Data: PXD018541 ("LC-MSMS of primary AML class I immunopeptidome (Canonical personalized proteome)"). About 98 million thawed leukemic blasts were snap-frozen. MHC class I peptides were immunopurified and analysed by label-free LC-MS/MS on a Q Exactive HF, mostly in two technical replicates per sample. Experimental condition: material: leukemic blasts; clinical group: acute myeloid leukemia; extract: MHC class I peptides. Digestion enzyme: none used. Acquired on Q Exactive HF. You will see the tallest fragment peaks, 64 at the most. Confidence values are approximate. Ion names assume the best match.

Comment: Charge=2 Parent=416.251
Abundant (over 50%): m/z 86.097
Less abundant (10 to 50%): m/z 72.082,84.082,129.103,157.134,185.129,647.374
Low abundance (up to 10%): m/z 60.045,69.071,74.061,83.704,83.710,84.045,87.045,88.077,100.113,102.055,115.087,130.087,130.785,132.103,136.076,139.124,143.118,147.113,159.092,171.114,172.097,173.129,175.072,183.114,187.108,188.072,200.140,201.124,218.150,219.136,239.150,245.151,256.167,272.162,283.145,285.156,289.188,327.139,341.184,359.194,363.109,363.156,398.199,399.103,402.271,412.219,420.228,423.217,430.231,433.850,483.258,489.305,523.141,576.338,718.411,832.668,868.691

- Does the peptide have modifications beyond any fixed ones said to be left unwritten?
  No modifications to list.

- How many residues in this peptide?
  Its length is 9 residues.

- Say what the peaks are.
  147.113 y1 +K; 218.150 y2 +A; 289.188 y3 +A; 402.271 y4 +I; 489.305 y5 +S; 576.338 y6 +S; 647.374 y7 +A; 718.411 y8 +A; 185.129 b2 +IA; 256.167 b3 +A; 430.231 b5 +SS; 129.103 y1-H2O; 130.087 y1-NH3; 200.140 y2-H2O; 201.124 y2-NH3; 272.162 y3-NH3; 412.219 b5-H2O; 157.134 a2; 175.072 internal-SS; 359.194 internal-ASSI; 60.045 immonium S; 84.082 immonium K-NH3; 86.097 immonium L/I

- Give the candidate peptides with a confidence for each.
  IAASSIAAK
Confidence: almost certain

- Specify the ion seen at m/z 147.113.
  At m/z 147.113 the ion is y1, which denotes the last residue (K), charge 1+.

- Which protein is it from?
  Interferon alpha-inducible protein 27-like protein 1 (IFI27L1, Q96BM0), residues 41 to 49; it is shared, with other genes numbering 1.